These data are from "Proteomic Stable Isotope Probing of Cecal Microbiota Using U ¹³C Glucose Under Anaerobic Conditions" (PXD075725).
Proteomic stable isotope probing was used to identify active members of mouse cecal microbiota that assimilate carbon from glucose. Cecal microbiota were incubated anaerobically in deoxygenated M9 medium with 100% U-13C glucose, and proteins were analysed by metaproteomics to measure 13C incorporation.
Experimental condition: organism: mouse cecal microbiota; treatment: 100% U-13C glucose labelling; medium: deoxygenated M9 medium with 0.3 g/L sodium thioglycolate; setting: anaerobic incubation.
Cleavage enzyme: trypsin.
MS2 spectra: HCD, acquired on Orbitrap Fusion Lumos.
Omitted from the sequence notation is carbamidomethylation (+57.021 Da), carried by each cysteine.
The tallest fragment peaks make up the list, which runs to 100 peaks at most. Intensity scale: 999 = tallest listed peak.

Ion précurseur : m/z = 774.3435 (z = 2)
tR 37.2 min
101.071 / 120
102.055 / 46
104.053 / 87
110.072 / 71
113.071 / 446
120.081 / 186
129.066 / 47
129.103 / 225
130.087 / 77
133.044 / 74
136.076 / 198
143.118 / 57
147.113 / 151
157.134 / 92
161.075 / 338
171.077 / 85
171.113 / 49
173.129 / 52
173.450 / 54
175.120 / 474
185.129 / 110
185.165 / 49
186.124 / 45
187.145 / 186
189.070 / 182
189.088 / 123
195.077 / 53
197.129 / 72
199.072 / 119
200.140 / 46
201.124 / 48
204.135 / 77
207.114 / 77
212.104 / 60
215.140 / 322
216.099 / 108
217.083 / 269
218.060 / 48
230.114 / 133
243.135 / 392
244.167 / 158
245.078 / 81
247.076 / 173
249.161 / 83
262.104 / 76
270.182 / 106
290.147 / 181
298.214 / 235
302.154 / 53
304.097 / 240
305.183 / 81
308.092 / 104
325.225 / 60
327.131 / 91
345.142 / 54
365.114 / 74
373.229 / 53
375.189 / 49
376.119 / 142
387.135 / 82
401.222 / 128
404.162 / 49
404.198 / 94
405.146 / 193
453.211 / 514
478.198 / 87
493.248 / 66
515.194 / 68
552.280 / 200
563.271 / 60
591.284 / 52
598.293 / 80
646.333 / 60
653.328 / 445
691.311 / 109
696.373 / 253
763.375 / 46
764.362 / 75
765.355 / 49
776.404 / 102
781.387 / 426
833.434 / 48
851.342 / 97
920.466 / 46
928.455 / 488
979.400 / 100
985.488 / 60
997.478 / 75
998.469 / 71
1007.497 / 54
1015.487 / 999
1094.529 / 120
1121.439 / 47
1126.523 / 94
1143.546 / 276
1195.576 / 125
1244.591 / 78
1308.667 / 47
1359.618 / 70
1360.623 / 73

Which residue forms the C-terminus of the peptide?
Arginine (R).

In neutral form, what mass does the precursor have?
Multiplying (m/z − 1.00728) by 2 gives a neutral mass of 1546.672 Da.

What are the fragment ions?
immonium Q (101.071), immonium M (104.053), immonium F (120.081), immonium Y (136.076), a2 (161.075), internal-TV-CO (173.129), y1 (175.120), b2 (189.070), internal-DT-CO (189.088), internal-DT-H2O (199.072), internal-TV (201.124), internal-TQ-H2O (212.104), internal-QS (216.099), internal-DT (217.083), internal-TQ (230.114), y2 (290.147), b3 (304.097), internal-DTQ-H2O (327.131), internal-DTQ (345.142), b4-H2O (387.135), b4 (405.146), y3 (453.211), b5-H2O (515.194), y4 (552.280), y9-H2O++ (563.271), y5 (653.328), y6-H2O (763.375), y6-NH3 (764.362), y6 (781.387), y7 (928.455), y8-H2O (997.478), y8-NH3 (998.469), y8 (1015.487), y9-NH3 (1126.523), y9 (1143.546), y10 (1244.591), y11 (1359.618), y11 13C (1360.623)

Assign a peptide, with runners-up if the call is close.
GMDTQSFQTVYDR 0.99
Further peaks fit a co-eluting peptide: MDELGFGNCTNTGACSAECPK/3 at m/z 773.64, with y1 (147.113), y2 (244.167), b2 (247.076), b3 (376.119), y3 (404.198), y6 (691.311), y7 (851.342), y9 (979.400)